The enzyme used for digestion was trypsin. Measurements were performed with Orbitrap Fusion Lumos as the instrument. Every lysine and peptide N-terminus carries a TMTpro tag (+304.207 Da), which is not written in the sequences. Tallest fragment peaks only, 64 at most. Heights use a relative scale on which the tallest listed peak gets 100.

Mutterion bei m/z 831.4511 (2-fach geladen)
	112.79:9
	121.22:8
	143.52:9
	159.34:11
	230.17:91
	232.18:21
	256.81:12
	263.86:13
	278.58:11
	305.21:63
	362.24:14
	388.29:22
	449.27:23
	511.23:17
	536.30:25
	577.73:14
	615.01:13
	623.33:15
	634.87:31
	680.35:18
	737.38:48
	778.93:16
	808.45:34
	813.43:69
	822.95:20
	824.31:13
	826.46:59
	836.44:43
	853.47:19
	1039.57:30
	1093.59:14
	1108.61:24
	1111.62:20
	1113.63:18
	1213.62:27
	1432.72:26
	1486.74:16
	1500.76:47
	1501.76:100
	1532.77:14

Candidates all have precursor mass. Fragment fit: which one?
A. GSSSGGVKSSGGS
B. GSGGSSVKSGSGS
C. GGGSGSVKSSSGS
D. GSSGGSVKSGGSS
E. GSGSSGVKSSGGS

Option A, GSSSGGVKSSGGS.

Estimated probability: 99%
Identified fragments:
mz,ion
305.21,cleaved tag
362.24,b1
449.27,b2
536.30,b3
623.33,b4
634.87,b8++
680.35,b5
737.38,b6
778.93,b12++
808.45,y6-H2O
826.46,y6
836.44,b7
1039.57,y9
1213.62,y11